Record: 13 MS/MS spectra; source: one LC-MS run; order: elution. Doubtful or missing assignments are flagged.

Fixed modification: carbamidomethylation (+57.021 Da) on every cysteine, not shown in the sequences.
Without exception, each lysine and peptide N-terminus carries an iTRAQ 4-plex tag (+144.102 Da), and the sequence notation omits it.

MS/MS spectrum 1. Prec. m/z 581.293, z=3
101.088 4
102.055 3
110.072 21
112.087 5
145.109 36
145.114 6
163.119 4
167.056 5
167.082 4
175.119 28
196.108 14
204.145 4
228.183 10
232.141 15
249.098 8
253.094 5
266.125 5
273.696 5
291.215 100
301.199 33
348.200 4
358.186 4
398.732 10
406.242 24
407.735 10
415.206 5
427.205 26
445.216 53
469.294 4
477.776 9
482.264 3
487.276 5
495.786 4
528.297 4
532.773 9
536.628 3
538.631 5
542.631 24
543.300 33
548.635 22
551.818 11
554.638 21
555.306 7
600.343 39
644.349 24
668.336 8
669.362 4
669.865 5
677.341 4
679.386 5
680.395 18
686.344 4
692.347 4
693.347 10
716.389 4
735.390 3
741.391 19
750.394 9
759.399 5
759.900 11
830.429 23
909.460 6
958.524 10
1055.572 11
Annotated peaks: y1 at 291.22 | b4-98 at 445.22 | y7^2+ at 600.34 | tag ion at 145.11 | y3 at 543.30 | y4 at 644.35 | y2 at 406.24 | y5 at 830.43 | prec-98^3+ at 548.64 | imm. H at 110.07 | b1 at 232.14 | y6^2+ at 551.82 | b6-98^2+ at 407.74 | internal HD at 253.09 | a3 at 348.20 | b3-18 at 358.19 | a1 at 204.15 | b10-98^2+ at 677.34
ID: SGSS(ph)PKWTHDK - moderate; or SGS(ph)SPKWTHDK - very weak
The peaks do not settle the modification site.
Protein match: Bcl-2-associated transcription factor 1 (Bclaf1, Q8K019)
Protein positions: 880-890

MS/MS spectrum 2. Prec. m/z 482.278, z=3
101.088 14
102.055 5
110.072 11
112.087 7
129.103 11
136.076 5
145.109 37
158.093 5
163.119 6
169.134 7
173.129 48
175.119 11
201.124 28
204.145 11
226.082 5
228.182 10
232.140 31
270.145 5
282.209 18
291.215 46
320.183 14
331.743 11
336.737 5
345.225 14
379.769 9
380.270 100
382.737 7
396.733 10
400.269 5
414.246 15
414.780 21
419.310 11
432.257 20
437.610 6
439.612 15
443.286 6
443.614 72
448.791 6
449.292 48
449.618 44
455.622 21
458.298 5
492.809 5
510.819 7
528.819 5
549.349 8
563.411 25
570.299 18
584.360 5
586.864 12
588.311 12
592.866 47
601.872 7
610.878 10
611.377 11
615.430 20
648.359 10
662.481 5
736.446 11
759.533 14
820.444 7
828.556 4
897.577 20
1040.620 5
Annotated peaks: y4^2+ at 380.27 | y1 at 291.22 | prec-98^3+ at 449.62 | tag ion at 145.11 | b1 at 232.14 | y2 at 563.41 | y5-98^2+ at 414.78 | b3 at 432.26 | y2^2+ at 282.21 | b3-18 at 414.25 | b2 at 345.23 | y4 at 759.53 | b5-98 at 588.31 | y3^2+ at 331.74 | a1 at 204.15 | y3 at 662.48 | b8-98^2+ at 528.82 | y6-98^2+ at 458.30 | y5-98 at 828.56
ID: SLSSS(ph)PVKK - very strong
Mods: phosphorylation on S5
Monoisotopic mass: 1443.8064 Da
Bond coverage: 7 of 8
Protein match: Cdc42 effector protein 4 (Cdc42ep4, Q9JM96)
Protein positions: 136-144
Stretches of unproven order: S4-S5

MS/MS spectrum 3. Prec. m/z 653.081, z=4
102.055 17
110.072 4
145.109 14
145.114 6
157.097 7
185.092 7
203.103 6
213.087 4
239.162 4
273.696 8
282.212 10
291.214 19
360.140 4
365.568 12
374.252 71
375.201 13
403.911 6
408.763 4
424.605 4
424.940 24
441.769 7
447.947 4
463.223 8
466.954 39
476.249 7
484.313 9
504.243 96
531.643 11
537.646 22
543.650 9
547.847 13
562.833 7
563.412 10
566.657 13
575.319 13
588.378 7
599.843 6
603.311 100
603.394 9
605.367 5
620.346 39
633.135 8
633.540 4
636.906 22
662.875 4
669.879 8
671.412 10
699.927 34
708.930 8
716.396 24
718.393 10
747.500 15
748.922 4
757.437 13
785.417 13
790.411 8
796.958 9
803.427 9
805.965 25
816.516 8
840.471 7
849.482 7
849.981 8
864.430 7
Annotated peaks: b4 at 603.31 | b3 at 504.24 | y4^2+ at 374.25 | b5 at 716.40 | y8-98^2+ at 636.91 | y1 at 291.21 | imm. E at 102.06 | y4 at 747.50 | tag ion at 145.11 | b2 at 375.20 | b6-18 at 785.42 | a4 at 575.32 | y2 at 563.41 | y2^2+ at 282.21 | b6 at 803.43 | y5-98 at 816.52 | y2-17^2+ at 273.70 | internal SP-28 at 157.10 | internal SP at 185.09 | a3 at 476.25 | y7-98^2+ at 588.38 | internal PD at 213.09 | y10-98^2+ at 748.92 | y5-98^2+ at 408.76
ID: TEEVLSPDGS(ph)PSKS(ph)PSKK - moderate; or TEEVLS(ph)PDGSPSKS(ph)PSKK - very weak
The peaks do not settle the modification site.
Protein match: Gamma-adducin (Add3, Q9QYB5)
Protein positions: 668-685

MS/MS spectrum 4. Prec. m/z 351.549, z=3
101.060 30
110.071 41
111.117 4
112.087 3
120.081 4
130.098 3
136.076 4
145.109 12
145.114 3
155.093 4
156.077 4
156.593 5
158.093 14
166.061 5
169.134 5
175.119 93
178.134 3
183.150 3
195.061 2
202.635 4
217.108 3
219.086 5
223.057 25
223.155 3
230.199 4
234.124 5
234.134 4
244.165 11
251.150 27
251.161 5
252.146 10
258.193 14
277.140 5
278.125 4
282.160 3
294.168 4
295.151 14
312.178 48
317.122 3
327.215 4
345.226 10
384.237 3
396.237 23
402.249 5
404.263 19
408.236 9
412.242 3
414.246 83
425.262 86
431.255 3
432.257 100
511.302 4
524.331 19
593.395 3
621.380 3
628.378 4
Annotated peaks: b3 at 432.26 | y1 at 175.12 | y3 at 425.26 | b3-18 at 414.25 | y2 at 312.18 | imm. H at 110.07 | internal LH at 251.15 | a3 at 404.26 | y4 at 524.33 | y1-17 at 158.09 | y2-17 at 295.15 | b1 at 258.19 | tag ion at 145.11 | b2 at 345.23 | y3-17 at 408.24 | y2^2+ at 156.59 | a1 at 230.20 | y2-18 at 294.17 | b2-18 at 327.22 | b5 at 628.38 | b4-18 at 511.30 | internal LH-28 at 223.16 | y5 at 621.38 | imm. R-17 at 112.09
ID: LSSPVLHR - very strong
Mods: only the fixed ones
Monoisotopic mass: 1051.6260 Da
Bond coverage: 7 of 7
Protein match: Drebrin (Dbn1, Q9QXS6)
Protein positions: 140-147
Stretches of unproven order: none

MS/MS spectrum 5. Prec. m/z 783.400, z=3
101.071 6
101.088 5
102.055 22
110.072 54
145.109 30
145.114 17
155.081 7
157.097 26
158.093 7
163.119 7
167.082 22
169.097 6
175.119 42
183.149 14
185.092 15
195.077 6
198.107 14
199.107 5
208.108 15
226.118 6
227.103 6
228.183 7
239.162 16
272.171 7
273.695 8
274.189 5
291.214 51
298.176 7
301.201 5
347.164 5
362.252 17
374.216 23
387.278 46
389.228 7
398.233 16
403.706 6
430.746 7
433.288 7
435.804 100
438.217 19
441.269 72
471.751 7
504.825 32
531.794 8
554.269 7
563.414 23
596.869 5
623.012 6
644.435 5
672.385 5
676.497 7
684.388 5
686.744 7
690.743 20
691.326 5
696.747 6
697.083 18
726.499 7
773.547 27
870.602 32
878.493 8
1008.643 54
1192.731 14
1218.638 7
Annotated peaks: y5^2+ at 435.80 | b3-98 at 441.27 | y1 at 291.21 | y4^2+ at 387.28 | y5 at 870.60 | tag ion at 145.11 | y4 at 773.55 | internal PS-28 at 157.10 | y2 at 563.41 | internal PS-18 at 167.08 | b7-18^2+ at 438.22 | b7-98^2+ at 398.23 | internal PS at 185.09 | y2-17^2+ at 273.70 | internal PG at 155.08 | y3 at 676.50 | b8-98^2+ at 471.75 | b5-98^2+ at 298.18 | b6^2+ at 403.71 | b5^2+ at 347.16 | y1-17 at 274.19
ID: RAS(ph)PGLSM(ox)PSSS(ph)PPIKK - moderate; or RAS(ph)PGLSM(ox)PS(ph)SSPPIKK - very weak; or RAS(ph)PGLSM(ox)PSS(ph)SPPIKK - very weak; or RAS(ph)PGLS(ph)M(ox)PSSSPPIKK - very weak
The peaks do not settle the modification site.
Protein match: Krueppel-like factor 3 (Klf3, Q60980)
Protein positions: 89-105

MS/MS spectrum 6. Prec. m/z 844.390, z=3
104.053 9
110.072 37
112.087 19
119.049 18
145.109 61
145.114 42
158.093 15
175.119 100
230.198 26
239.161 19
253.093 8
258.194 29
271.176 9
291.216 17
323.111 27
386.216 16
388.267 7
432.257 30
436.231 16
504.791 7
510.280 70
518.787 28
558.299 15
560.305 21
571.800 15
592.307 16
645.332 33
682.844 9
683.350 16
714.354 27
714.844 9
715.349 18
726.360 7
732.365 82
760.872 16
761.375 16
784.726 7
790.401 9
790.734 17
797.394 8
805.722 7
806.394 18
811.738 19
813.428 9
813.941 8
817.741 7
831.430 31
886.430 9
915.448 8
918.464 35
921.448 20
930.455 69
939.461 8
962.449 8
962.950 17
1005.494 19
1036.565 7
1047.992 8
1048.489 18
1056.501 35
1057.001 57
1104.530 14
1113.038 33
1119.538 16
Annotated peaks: y1 at 175.12 | y8-98 at 732.37 | b3 at 510.28 | tag ion at 145.11 | imm. H at 110.07 | y10-98 at 918.46 | y7-98 at 645.33 | y9-98 at 831.43 | y4 at 432.26 | b1 at 258.19 | b7^2+ at 518.79 | a1 at 230.20 | prec-98^3+ at 811.74 | imm. R-17 at 112.09 | y11-98 at 1005.49 | y18-98^2+ 13C at 962.95 | y12-98 at 1119.54 | b8^2+ at 592.31 | y6-98 at 558.30 | y1-17 at 158.09 | b10^2+ at 714.84 | imm. M at 104.05 | y2-17 at 271.18 | y18-98^2+ at 962.45 | internal HD at 253.09 | b7 at 1036.57
ID: IHDLREQM(ox)MNSSVSSGS(ph)GSLR - strong
Mods: oxidation on M8 and phosphorylation on S17
Monoisotopic mass: 2530.1427 Da
Bond coverage: 7 of 20
Protein match: Disks large homolog 1 (Dlg1, Q811D0)
Protein positions: 557-577
Stretches of unproven order: H2-D3, L4-Q7, M9-N10, S11-S17, G18-L20

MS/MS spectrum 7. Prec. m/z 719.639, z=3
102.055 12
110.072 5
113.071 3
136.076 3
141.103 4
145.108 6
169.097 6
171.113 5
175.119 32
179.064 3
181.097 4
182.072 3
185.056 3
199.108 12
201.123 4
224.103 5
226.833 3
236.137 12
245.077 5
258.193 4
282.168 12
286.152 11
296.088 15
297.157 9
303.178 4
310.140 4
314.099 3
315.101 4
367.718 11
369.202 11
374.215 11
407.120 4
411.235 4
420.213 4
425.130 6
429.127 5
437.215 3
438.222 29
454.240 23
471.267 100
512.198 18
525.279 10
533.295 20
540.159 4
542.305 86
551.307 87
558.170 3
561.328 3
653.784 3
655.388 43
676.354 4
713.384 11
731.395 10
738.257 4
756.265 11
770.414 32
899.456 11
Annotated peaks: y4 at 471.27 | b4-98 at 551.31 | y5 at 542.31 | y6 at 655.39 | y1 at 175.12 | y7 at 770.41 | b3-98 at 438.22 | y4-17 at 454.24 | y4^2+ at 236.14 | imm. E at 102.06 | b1 at 282.17 | internal PT at 199.11 | y3 at 374.22 | y8 at 899.46 | b2 at 369.20 | y2-17 at 286.15 | y5-17 at 525.28 | internal PAQ at 297.16 | tag ion at 145.11 | internal AP at 169.10 | imm. H at 110.07 | internal PT-28 at 171.11 | internal DE at 245.08 | y2 at 303.18 | internal AP-28 at 141.10 | internal PT-18 at 181.10
ID: HSS(ph)LPTES(ph)DEDIAPAQR - moderate; or HSS(ph)LPT(ph)ESDEDIAPAQR - very weak; or HSSLPT(ph)ES(ph)DEDIAPAQR - very weak
The peaks do not settle the modification site.
Protein match: AP-3 complex subunit delta-1 (Ap3d1, O54774)
Protein positions: 753-769

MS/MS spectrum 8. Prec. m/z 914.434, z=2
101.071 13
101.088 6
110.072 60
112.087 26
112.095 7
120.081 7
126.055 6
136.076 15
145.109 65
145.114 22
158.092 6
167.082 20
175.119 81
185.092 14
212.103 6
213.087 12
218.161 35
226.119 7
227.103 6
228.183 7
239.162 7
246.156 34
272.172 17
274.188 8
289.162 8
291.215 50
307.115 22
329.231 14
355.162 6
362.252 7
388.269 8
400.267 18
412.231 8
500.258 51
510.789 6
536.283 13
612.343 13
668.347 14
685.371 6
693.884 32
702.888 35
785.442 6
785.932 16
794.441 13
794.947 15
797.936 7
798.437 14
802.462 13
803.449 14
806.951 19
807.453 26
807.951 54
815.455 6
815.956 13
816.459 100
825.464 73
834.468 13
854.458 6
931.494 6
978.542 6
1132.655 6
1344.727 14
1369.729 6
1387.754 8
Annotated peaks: y1 at 175.12 | tag ion at 145.11 | y4 at 500.26 | a1 at 218.16 | b1 at 246.16 | imm. R-17 at 112.09 | y6-98 at 668.35 | b5-98 at 612.34 | b3-18 at 412.23 | y2 at 289.16 | y9-98^2+ at 510.79 | y1-17 at 158.09
ID: TPSIS(ph)PVRVS(ph)PNNR - weak; or TPS(ph)ISPVRVS(ph)PNNR - very weak; or T(ph)PSISPVRVS(ph)PNNR - very weak
The peaks do not settle the modification site.
Protein match: Catenin delta-2 (Ctnnd2, O35927)
Protein positions: 1078-1091

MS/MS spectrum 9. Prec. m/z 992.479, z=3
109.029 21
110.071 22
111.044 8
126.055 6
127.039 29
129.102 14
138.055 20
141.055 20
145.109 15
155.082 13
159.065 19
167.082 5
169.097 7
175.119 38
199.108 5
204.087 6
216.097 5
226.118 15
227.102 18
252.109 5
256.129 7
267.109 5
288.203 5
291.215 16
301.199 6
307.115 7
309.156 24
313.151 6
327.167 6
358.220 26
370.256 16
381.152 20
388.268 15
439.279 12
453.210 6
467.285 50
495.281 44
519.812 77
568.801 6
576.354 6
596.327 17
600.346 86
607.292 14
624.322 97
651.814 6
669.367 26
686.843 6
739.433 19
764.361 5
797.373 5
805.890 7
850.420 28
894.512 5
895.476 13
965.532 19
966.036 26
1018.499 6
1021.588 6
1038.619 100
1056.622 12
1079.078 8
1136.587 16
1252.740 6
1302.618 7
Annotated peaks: y8-98 at 1038.62 | b4 at 624.32 | y5 at 600.35 | y8-98^2+ at 519.81 | a3 at 467.29 | b3 at 495.28 | y1 at 175.12 | b6 at 850.42 | y6-98 at 669.37 | b2 at 358.22 | imm. H at 110.07 | internal NHE at 381.15 | y13-98^2+ at 739.43 | internal EP at 227.10 | a4 at 596.33 | internal PK at 370.26 | y8 at 1136.59 | tag ion at 145.11 | internal PGA at 226.12 | b4-17 at 607.29 | internal PG at 155.08 | b12-98 at 1302.62 | internal PAS at 256.13 | internal PA at 169.10 | y9-98^2+ at 576.35 | internal PSQ at 313.15 | y8^2+ at 568.80 | b8 at 1018.50 | internal PGAT at 327.17 | y10-98 at 1252.74 | b12-98^2+ at 651.81 | internal HE at 267.11 | internal EP-28 at 199.11 | y2 at 288.20 | internal NH at 252.11 | internal SQ at 216.10
ID: VNHEPEPASGAS(ph)PGATIPKS(ph)PSQLR - moderate; or VNHEPEPAS(ph)GASPGATIPKS(ph)PSQLR - very weak
The peaks do not settle the modification site.
Protein match: Myc box-dependent-interacting protein 1 (Bin1, O08539)
Protein positions: 313-337

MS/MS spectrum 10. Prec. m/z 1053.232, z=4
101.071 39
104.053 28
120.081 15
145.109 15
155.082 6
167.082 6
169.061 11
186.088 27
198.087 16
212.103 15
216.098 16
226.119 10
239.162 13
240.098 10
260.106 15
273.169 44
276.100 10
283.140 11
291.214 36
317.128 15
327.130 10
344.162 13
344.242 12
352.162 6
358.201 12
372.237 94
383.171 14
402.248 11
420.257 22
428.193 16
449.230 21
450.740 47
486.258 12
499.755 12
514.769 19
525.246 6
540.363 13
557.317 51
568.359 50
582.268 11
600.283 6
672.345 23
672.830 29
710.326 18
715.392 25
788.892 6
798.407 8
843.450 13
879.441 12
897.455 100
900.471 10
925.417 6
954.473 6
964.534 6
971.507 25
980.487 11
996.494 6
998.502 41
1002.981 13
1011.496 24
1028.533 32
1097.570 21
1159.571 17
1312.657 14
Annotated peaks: y6 at 897.46 | b2 at 372.24 | y3 at 557.32 | b4 at 568.36 | b1 at 273.17 | y7 at 998.50 | imm. Q at 101.07 | y1 at 291.21 | b9 at 1028.53 | imm. M at 104.05 | internal QG at 186.09 | b5 at 715.39 | b8 at 971.51 | b9-17 at 1011.50 | y4 at 672.35 | y2 at 420.26 | y6^2+ at 449.23 | y8 at 1097.57 | b10 at 1159.57 | internal SQ-18 at 198.09 | internal SQ at 216.10 | imm. F at 120.08 | internal MQ at 260.11 | tag ion at 145.11 | internal PGG at 212.10 | internal GMQ at 317.13 | y10 at 1312.66 | internal PVM(ox) at 344.16 | b6 at 843.45 | a4 at 540.36 | y6-18 at 879.44 | y7^2+ at 499.76 | a2 at 344.24 | y7-18 at 980.49 | internal QPG at 283.14 | y2-18 at 402.25 | internal QP at 226.12 | b7 at 900.47 | internal M(ox)Q at 276.10 | internal PVM(ox)QGA at 600.28 | b8-17 at 954.47 | internal PG at 155.08 | y13-18^2+ at 788.89 | b9-64 at 964.53
ID: QVPVM(ox)QGAGMQGASMQGGSQPGGFS(ph)PGQSQVTPQDHEK - weak; or QVPVM(ox)QGAGMQGASMQGGSQPGGFSPGQS(ph)QVTPQDHEK - very weak; or QVPVM(ox)QGAGMQGAS(ph)MQGGSQPGGFSPGQSQVTPQDHEK - very weak; or QVPVM(ox)QGAGMQGASMQGGS(ph)QPGGFSPGQSQVTPQDHEK - very weak
The peaks do not settle the modification site.
Protein match: Cleavage stimulation factor subunit 2 (Cstf2, Q8BIQ5)
Protein positions: 503-540

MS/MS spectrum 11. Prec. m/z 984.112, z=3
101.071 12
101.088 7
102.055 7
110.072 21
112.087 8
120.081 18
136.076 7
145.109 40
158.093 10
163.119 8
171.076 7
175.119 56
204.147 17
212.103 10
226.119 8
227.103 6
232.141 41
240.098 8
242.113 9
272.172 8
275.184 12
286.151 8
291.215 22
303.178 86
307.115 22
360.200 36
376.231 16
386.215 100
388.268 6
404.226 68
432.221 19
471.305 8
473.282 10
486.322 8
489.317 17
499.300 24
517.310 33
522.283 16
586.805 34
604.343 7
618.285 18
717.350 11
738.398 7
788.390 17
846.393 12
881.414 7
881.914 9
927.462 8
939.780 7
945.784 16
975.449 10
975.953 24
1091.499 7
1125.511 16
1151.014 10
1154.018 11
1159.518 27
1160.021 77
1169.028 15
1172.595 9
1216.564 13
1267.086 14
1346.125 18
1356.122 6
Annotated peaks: b3-18 at 386.22 | b2 at 303.18 | b3 at 404.23 | y1 at 175.12 | b1 at 232.14 | tag ion at 145.11 | y10^2+ at 586.81 | b4 at 517.31 | b4-18 at 499.30 | y3 at 432.22 | y5 at 618.29 | a4 at 489.32 | y7 at 788.39 | a1 at 204.15 | a3 at 376.23 | y9^2+ at 522.28 | a2 at 275.18 | imm. Q at 101.07 | y6 at 717.35 | y18^2+ at 975.45 | y1-17 at 158.09 | y16^2+ 13C at 881.91 | y10 at 1172.60 | y2-17 at 286.15 | y8-17 at 927.46 | imm. R-17 at 112.09 | y16^2+ at 881.41 | b5 at 604.34 | imm. E at 102.06
ID: SATLSS(ph)TESTASGMQDEVRAVGEEQR - moderate; or SATLSST(ph)ESTASGMQDEVRAVGEEQR - very weak
The peaks do not settle the modification site.
Protein match: A-kinase anchor protein 12 (Akap12, Q9WTQ5)
Protein positions: 626-651

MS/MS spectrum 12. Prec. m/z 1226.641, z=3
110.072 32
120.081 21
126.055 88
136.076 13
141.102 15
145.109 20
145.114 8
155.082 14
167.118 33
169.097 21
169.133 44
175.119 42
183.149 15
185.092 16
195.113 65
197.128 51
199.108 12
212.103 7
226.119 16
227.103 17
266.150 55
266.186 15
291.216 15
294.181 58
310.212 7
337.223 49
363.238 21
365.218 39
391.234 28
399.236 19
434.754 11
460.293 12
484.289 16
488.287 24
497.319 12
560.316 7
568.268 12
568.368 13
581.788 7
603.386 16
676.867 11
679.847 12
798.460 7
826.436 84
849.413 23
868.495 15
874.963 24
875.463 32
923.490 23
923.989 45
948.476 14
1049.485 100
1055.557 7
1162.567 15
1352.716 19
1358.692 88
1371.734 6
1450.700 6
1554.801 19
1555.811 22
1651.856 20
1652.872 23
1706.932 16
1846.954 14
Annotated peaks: y10 at 1049.49 | y13 at 1358.69 | y16^2+ at 826.44 | internal VPP at 294.18 | internal PPA at 266.15 | y18^2+ 13C at 923.99 | y1 at 175.12 | internal PPAV at 365.22 | y17^2+ 13C at 875.46 | internal VPPP at 391.23 | y17^2+ at 874.96 | internal PPPPV at 488.29 | y16 13C at 1652.87 | y18^2+ at 923.49 | y15 13C at 1555.81 | tag ion at 145.11 | y16 at 1651.86 | y15 at 1554.80 | internal PPVPVL at 603.39 | y11 at 1162.57 | b4-18 at 568.37 | y13^2+ at 679.85 | b6-18 at 798.46 | internal PVL at 310.21 | y11^2+ at 581.79 | b12-18 at 1450.70
ID: VRVSTETSS(ph)PLSPPAVPPPPVPVLPGTSSSQTER - very weak; or VRVSTETSSPLS(ph)PPAVPPPPVPVLPGTSSSQTER - very weak; or VRVSTETS(ph)SPLSPPAVPPPPVPVLPGTSSSQTER - very weak; or VRVS(ph)TETSSPLSPPAVPPPPVPVLPGTSSSQTER - very weak
The peaks do not settle the modification site.

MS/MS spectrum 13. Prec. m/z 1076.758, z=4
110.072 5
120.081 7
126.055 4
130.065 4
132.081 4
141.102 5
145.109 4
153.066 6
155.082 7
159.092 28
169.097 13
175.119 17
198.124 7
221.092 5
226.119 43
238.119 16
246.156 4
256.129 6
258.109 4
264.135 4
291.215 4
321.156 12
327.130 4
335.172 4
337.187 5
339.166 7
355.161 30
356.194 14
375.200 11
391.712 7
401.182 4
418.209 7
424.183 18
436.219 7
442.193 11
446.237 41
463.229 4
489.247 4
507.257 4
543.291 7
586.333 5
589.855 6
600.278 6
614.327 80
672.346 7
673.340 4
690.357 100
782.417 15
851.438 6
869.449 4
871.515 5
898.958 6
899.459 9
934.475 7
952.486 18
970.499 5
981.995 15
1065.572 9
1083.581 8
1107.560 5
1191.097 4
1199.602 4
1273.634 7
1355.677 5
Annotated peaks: y6 at 690.36 | b5 at 614.33 | internal PQ at 226.12 | b3 at 446.24 | internal PQE at 355.16 | imm. W at 159.09 | b9-18 at 952.49 | y1 at 175.12 | internal PAS-18 at 238.12 | y18-98^2+ at 982.00 | b7 at 782.42 | internal AP at 169.10 | internal PQES at 442.19 | b2 at 375.20 | b10-18 at 1065.57 | y16^2+ 13C at 899.46 | b10 at 1083.58 | imm. F at 120.08 | b4 at 543.29 | internal PG at 155.08 | y6-18 at 672.35 | internal PQ-28 at 198.12 | b8-18 at 851.44 | internal PAS at 256.13 | y16^2+ at 898.96 | y12 at 1355.68 | internal AP-28 at 141.10 | internal APAP at 337.19 | a5 at 586.33 | b9 at 970.50 | tag ion at 145.11 | b1 at 246.16 | internal QE at 258.11 | b8 at 869.45
ID: TEAPAPASTIPQESWPGPTT(ph)PS(ph)PTSRPPWAVDPAFAER - weak; or TEAPAPASTIPQES(ph)WPGPTTPS(ph)PTSRPPWAVDPAFAER - very weak; or TEAPAPASTIPQESWPGPT(ph)TPS(ph)PTSRPPWAVDPAFAER - very weak
The peaks do not settle the modification site.
Protein match: PDZ and LIM domain protein 7 (Pdlim7, Q3TJD7)
Protein positions: 196-233

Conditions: In terms of species, the sample is from Mus musculus. Recorded for this sample: material: primary astrocytes; extract: singly phosphorylated peptides; fraction: 2. Digestion protease: trypsin. MS used: Q Exactive.